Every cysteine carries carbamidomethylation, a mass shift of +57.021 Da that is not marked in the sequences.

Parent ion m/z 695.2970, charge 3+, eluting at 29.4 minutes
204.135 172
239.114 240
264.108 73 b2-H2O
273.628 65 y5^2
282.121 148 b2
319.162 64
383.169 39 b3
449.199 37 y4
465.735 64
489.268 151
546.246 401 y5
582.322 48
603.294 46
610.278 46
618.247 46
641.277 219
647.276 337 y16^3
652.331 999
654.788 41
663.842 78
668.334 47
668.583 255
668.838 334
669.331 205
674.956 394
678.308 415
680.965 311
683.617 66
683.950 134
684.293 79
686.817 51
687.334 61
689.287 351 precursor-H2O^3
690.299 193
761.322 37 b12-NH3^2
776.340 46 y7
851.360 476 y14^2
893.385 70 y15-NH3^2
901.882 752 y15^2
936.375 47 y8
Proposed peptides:
1. (carb)-THTGERPYYCTEPGCGR, probability 90%
Modified residues: carbamylation on the N-terminus
Calculated mass: 2082.8636 Da
Precursor mass error: +2.7 ppm
Explained intensity: 38%
Bond coverage: 7 of 16
Observed mass: 2082.869 Da

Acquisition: Sampled organism(s): Homo sapiens. Recorded for this sample: strain: U2OS; extract: His10-SUMO-2 conjugate purification (denaturing). Peptides were produced with trypsin as the protease. MS2 fragmentation method: HCD.